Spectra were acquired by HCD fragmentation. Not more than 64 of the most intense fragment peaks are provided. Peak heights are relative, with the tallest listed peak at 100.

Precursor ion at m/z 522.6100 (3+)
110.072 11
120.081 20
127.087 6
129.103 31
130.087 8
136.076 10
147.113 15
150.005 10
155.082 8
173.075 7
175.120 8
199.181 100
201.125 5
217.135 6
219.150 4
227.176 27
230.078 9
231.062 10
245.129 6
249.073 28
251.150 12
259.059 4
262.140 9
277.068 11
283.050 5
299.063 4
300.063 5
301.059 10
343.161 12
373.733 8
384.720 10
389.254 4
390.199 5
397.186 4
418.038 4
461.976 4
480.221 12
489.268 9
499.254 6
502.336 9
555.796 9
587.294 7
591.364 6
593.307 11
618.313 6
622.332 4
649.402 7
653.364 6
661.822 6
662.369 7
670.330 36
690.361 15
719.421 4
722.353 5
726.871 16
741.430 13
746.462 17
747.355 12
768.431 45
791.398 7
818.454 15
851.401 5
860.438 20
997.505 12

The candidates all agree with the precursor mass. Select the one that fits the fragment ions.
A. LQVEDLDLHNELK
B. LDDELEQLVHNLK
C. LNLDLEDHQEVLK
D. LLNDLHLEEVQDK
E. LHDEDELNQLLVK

Answer: D
In terms of matched b and y ions, the counts are 2 for A, 2 for B, 5 for C, 13 for D and 3 for E.

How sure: near certain, 99%
Fragment ions:
- 110.072: Imm-H
- 129.103: y1-H2O
- 130.087: y1-NH3
- 147.113: y1
- 199.181: a2
- 227.176: b2
- 230.078: internal ND
- 251.150: internal LH
- 262.140: y2
- 343.161: internal LND
- 390.199: y3
- 480.221: internal NDLH
- 489.268: y4
- 499.254: y8 2+
- 555.796: y9 2+
- 618.313: y5
- 661.822: y11-NH3 2+
- 670.330: y11 2+
- 726.871: y12 2+
- 747.355: y6
- 860.438: y7
- 997.505: y8